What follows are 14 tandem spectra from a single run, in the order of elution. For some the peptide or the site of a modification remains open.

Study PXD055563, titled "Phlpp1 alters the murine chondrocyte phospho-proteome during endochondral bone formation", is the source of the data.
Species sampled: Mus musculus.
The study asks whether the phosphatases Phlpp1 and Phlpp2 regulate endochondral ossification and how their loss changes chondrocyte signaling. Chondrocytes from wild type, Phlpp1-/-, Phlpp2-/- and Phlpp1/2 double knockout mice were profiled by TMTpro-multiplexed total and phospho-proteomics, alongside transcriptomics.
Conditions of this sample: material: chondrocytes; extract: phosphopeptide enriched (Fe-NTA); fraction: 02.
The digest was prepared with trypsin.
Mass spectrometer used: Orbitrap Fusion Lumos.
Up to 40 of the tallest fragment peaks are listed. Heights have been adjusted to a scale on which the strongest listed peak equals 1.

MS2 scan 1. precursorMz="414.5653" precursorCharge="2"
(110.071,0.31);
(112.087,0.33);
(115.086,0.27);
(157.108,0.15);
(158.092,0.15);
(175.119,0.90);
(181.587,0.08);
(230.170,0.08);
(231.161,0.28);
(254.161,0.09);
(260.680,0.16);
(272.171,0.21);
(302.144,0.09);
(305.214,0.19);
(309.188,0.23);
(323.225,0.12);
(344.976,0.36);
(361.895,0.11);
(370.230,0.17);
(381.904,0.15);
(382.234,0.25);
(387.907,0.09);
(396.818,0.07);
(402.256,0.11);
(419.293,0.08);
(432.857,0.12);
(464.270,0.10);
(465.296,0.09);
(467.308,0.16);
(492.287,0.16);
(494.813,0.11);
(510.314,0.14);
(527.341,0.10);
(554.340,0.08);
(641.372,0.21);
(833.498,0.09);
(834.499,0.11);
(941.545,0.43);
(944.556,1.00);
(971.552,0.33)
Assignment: unidentified

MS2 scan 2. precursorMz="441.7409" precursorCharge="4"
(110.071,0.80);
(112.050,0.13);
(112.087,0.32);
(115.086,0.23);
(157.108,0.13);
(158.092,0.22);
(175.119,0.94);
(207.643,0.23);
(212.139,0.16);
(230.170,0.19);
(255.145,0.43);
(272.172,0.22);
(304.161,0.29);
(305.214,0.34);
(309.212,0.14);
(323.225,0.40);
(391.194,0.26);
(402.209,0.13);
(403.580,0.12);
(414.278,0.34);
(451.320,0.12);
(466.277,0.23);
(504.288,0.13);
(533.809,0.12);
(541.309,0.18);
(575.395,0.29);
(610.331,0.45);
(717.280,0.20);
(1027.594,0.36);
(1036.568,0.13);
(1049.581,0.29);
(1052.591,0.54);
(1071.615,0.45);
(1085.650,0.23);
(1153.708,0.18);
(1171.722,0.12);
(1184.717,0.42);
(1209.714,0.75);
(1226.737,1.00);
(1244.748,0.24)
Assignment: no confident match

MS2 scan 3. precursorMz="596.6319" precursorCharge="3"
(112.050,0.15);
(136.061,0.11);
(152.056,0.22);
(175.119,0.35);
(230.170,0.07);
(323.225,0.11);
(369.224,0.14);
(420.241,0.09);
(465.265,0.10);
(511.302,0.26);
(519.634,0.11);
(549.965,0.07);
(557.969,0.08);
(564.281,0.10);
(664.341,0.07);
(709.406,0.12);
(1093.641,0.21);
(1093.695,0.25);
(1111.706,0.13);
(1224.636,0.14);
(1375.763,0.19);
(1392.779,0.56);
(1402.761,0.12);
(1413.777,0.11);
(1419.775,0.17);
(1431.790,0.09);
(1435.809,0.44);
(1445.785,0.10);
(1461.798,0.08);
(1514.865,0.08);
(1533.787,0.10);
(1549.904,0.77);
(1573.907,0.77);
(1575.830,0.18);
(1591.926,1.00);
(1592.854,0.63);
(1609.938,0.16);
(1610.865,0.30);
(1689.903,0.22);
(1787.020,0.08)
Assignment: no reliable match

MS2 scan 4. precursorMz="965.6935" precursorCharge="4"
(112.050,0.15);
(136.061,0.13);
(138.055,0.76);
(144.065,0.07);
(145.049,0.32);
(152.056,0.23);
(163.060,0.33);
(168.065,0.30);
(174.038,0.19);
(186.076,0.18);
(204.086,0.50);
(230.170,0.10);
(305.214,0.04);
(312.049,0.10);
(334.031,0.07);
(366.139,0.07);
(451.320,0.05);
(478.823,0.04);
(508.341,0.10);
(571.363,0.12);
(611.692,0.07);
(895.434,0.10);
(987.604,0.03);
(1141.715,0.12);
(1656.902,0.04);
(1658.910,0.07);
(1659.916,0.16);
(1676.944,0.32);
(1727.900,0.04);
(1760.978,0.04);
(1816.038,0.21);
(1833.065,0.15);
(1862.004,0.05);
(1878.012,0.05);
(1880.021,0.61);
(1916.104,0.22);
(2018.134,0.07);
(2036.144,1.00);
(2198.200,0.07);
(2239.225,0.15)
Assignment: no peptide assigned

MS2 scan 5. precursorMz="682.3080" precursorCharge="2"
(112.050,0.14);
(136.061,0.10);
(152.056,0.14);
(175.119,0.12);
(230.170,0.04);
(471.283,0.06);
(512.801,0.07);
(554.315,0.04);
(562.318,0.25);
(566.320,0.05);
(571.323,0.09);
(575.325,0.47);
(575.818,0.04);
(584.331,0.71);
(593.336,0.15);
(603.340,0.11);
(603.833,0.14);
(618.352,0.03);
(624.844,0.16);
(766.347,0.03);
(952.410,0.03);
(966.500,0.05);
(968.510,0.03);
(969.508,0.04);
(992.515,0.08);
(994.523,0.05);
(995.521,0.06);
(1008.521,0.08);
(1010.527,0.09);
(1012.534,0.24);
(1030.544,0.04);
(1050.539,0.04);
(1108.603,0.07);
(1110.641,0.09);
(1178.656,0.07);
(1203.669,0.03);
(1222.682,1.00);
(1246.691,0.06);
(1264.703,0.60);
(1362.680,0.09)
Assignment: unidentified

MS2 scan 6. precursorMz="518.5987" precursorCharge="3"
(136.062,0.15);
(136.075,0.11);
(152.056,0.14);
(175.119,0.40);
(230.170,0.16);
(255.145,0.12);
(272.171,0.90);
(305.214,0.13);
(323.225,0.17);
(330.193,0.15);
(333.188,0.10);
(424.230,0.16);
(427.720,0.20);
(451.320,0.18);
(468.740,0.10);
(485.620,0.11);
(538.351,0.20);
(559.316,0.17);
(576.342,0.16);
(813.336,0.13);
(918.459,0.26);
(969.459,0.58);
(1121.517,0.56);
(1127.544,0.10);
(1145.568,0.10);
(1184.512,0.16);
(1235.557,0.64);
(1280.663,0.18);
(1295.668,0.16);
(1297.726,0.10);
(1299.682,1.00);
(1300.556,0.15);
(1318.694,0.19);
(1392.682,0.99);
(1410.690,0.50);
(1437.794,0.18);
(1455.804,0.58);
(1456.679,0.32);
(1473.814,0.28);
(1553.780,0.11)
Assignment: [+304.2071]-RES[+79.9663]SGDSK[+304.2071] (confidence 85%); else none of these (confidence 15%)
Peak identities:
mz,ion
305.214,tag ion
330.193,b3-H3PO4++
451.320,y1
538.351,y2
918.459,b6-H3PO4
1553.780,p

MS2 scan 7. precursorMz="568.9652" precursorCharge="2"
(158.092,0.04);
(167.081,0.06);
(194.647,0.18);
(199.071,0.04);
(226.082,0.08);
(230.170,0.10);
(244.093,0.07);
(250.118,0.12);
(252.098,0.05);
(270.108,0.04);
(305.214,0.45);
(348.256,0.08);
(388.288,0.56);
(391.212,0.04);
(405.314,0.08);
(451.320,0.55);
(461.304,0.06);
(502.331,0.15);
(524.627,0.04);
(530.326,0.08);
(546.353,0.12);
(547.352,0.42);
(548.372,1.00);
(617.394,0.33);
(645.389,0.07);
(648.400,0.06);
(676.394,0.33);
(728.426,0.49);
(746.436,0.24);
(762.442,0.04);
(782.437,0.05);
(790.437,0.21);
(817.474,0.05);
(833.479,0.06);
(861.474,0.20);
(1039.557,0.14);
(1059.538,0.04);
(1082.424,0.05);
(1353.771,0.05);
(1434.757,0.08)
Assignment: unknown

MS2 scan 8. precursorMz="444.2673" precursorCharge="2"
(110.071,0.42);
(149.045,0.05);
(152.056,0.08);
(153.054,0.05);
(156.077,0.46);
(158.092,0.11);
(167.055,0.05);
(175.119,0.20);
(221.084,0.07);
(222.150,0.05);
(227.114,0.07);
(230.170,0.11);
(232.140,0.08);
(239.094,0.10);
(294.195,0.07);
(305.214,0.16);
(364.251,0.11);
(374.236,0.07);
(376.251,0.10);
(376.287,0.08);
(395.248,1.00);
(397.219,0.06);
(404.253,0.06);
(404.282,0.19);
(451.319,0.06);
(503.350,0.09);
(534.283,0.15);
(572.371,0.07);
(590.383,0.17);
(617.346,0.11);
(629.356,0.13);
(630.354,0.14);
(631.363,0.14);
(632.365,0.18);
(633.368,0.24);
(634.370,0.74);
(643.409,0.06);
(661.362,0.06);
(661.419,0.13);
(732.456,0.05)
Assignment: no peptide assigned

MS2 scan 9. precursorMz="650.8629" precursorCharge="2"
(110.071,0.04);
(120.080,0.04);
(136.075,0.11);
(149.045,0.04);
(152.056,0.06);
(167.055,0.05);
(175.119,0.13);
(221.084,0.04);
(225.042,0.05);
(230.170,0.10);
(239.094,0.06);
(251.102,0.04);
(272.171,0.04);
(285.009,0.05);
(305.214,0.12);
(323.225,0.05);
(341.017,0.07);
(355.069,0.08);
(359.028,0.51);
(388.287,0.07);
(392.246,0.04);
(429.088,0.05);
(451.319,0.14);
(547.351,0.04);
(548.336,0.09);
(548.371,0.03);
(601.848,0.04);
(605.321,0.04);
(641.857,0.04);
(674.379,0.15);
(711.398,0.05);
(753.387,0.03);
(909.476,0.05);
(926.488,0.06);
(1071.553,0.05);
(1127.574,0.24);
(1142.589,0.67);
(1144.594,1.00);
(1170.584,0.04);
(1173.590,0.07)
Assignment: [+304.2071]-SFQTGTSIR (confidence 45%); else [+304.2071]-SFQTSAISR (confidence 5%); else none of these (confidence 50%)
More than one sequence is compatible with the scan.
Peak identities for the leading candidate:
mz,ion
120.080,imm. F
175.119,y1
305.214,tag ion
392.246,b1
641.857,p-H2O++
909.476,y8
926.488,b6

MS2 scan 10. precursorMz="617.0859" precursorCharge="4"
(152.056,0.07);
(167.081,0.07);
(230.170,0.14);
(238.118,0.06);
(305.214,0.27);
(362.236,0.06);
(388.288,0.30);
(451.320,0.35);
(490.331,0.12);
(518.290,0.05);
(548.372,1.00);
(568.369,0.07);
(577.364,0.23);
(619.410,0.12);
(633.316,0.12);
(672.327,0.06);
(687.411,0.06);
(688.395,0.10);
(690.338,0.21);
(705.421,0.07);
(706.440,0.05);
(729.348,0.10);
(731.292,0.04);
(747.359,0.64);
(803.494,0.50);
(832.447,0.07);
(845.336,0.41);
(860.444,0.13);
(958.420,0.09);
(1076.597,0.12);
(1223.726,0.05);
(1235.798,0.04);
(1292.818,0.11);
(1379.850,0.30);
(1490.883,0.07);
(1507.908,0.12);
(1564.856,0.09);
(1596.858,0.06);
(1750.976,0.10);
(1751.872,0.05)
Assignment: [+304.2071]-GS[+79.9663]SDGGLQSGK[+304.2071]PSAPK[+304.2071] (confidence 55%); else [+304.2071]-GSS[+79.9663]DGGLQSGK[+304.2071]PSAPK[+304.2071] (confidence 40%)
The site of the modification is ambiguous.
Peak identities for the leading candidate:
mz,ion
305.214,tag ion
362.236,b1
451.320,y1
490.331,internal-GK[+304.2071]
518.290,b3-H3PO4
548.372,y2
577.364,internal-SGK[+304.2071]
619.410,y3
633.316,b4-H3PO4
690.338,b5-H3PO4
705.421,internal-QSGK[+304.2071]
706.440,y4
731.292,b4
747.359,b6-H3PO4
803.494,y5
845.336,b6
860.444,b7-H3PO4
958.420,b7
1235.798,y6
1292.818,y7
1379.850,y8
1490.883,y9-NH3
1507.908,y9
1564.856,b11-H3PO4

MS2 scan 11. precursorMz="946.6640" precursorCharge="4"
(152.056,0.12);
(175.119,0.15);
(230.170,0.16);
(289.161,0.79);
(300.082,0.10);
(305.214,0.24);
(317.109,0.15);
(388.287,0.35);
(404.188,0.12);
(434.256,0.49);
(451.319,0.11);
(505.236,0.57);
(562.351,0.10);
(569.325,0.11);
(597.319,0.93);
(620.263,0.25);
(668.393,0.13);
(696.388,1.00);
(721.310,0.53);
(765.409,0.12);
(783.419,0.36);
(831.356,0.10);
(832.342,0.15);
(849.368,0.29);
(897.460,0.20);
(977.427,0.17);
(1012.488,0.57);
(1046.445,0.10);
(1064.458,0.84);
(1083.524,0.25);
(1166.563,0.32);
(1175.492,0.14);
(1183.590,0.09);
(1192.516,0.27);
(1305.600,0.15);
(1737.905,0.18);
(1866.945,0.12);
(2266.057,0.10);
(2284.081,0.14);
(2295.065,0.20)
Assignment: no confident match

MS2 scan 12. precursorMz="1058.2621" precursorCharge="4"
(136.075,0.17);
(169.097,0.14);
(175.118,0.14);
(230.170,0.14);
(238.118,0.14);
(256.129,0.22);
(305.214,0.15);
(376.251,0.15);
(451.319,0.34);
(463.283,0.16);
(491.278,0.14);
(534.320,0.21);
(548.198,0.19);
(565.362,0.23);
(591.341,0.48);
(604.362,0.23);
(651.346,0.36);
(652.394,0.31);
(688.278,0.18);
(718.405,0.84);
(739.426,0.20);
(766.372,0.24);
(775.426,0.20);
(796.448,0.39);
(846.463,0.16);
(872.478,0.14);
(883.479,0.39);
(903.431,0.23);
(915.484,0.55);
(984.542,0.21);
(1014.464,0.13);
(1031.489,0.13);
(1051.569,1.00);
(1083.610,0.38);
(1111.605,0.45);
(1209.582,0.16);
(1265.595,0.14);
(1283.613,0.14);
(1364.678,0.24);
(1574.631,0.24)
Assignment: [+304.2071]-ASAGPSAS[+79.9663]PVPSAPSS[+79.9663]PRPAAALPASESTDPASGSSNK[+304.2071] (confidence 40%); else [+304.2071]-ASAGPSAS[+79.9663]PVPSAPSSPRPAAALPASES[+79.9663]TDPASGSSNK[+304.2071] (confidence 10%); else [+304.2071]-ASAGPSAS[+79.9663]PVPSAPSSPRPAAALPAS[+79.9663]ESTDPASGSSNK[+304.2071] (confidence 10%); else [+304.2071]-ASAGPSAS[+79.9663]PVPSAPS[+79.9663]SPRPAAALPASESTDPASGSSNK[+304.2071] (confidence 10%); else none of these (confidence 30%)
The site of the modification is ambiguous.
Peak identities for the leading candidate:
mz,ion
169.097,internal-AP
238.118,internal-PSA-H2O
256.129,internal-PSA
305.214,tag ion
376.251,b1
451.319,y1
463.283,b2
534.320,b3
565.362,y2
591.341,b4
652.394,y3
739.426,y4
775.426,b6
796.448,y5
846.463,b7
883.479,y6
915.484,b8-H3PO4
1051.569,y8
1111.605,b10-H3PO4
1209.582,b10

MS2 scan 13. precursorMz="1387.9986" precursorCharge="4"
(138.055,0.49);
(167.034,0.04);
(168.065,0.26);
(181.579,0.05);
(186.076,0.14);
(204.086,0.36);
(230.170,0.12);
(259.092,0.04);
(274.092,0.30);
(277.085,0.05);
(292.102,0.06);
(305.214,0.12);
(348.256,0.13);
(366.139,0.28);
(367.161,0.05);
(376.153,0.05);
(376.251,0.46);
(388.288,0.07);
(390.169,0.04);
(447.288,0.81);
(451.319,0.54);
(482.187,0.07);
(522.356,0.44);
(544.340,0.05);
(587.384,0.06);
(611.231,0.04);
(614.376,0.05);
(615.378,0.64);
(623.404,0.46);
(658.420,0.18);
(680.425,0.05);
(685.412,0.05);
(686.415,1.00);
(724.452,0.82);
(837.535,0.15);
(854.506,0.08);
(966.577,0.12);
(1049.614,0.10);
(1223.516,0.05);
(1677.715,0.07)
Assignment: no confident match

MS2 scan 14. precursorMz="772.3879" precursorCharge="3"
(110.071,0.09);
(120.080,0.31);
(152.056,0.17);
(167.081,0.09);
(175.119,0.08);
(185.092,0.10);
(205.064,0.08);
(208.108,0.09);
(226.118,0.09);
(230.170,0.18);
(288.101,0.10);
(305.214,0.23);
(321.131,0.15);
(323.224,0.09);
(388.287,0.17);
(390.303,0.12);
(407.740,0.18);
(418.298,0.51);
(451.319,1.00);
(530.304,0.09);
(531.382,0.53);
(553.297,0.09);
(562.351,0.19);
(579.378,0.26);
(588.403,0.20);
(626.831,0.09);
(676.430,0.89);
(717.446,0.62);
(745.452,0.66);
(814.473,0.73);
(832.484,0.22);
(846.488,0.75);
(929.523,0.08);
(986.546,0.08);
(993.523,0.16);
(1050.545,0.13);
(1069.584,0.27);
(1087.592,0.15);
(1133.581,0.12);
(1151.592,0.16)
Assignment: [+304.2071]-ILGEEM[+15.9949]GTFSSS[+79.9663]PQK[+304.2071] (confidence 90%); else [+304.2071]-ILGEEM[+15.9949]GTFSS[+79.9663]SPQK[+304.2071] (confidence 5%)
The site of the modification is ambiguous.
Peak identities for the leading candidate:
mz,ion
120.080,imm. F
205.064,internal-M[+15.9949]G
226.118,internal-PQ
305.214,tag ion
390.303,a1
418.298,b1
451.319,y1
531.382,b2
562.351,y2-NH3
579.378,y2
588.403,b3
676.430,y3
717.446,b4
745.452,y4-H3PO4
832.484,y5-H3PO4
846.488,b5
929.523,b6-CH4SO
986.546,b7-CH4SO
993.523,b6
1050.545,b7
1087.592,b8-CH4SO
1133.581,b8-H2O
1151.592,b8